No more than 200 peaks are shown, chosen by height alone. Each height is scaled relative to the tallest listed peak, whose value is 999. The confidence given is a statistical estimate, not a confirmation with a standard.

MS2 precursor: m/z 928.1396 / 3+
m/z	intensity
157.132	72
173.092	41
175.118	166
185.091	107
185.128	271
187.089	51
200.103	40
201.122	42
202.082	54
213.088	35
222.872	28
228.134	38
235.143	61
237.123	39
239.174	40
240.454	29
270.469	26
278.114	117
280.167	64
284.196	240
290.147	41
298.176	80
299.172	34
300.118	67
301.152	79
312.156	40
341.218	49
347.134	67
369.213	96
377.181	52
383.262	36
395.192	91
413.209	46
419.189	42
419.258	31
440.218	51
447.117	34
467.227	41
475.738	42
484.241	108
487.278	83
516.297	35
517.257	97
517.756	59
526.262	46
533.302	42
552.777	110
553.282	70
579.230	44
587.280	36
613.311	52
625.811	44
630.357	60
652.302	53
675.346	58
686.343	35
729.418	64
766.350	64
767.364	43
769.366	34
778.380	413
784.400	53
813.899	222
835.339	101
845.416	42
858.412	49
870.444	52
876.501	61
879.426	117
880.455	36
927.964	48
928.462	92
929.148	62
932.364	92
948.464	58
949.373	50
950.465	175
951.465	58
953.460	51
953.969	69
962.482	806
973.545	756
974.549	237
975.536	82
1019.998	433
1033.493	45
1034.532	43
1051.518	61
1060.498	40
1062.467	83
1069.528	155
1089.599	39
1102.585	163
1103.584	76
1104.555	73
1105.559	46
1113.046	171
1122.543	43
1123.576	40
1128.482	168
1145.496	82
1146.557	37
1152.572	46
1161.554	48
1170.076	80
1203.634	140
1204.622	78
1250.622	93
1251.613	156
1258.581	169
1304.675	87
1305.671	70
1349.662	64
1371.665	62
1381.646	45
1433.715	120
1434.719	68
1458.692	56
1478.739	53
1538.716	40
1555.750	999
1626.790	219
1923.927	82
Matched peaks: 175.118: y1+, 299.172: int. ANL, 301.152: int. TAQ, 312.156: b3-H2O+, 440.218: b8++, 467.227: b4+, 475.738: b9++, 487.278: y8++, 517.257: b10-H2O++, 517.756: b10-H2O++ M+1, 526.262: b10++, 552.777: b11-H2O++, 553.282: b11-H2O++ M+1, 587.280: int. PFVNE, 625.811: b12++, 630.357: y5+, 652.302: b6+, 675.346: b13++, 729.418: y6+, 766.350: b7+, 876.501: y7+, 879.426: b8+, 950.465: b9+, 951.465: b9+ M+1, 953.969: b18++, 973.545: y8+, 974.549: y8+ M+1, 1033.493: b10-H2O+, 1051.518: b10+, 1102.585: y9+, 1103.584: y9+ M+1, 1104.555: b11-H2O+, 1105.559: b11-H2O+ M+1, 1122.543: b11+, 1203.634: y10+, 1250.622: b12+, 1304.675: y11+, 1305.671: y11+ M+1, 1349.662: b13+, 1433.715: y12+, 1434.719: y12+ M+1, 1478.739: b14+
Candidate peptides:
#1 DTLHNANLATAQVETTEPFVNEIVR	0.99
Chemical formula: C120H192N34O42
Calculated monoisotopic mass: 2781.3933 Da
Intensity explained: 33%
Bond coverage: 17 of 24
Order not fixed by the main ion series: D1-H4, N5-A6, N21-V24

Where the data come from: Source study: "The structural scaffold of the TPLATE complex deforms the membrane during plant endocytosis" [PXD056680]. Biological source: Arabidopsis thaliana. The enzyme used for digestion was trypsin.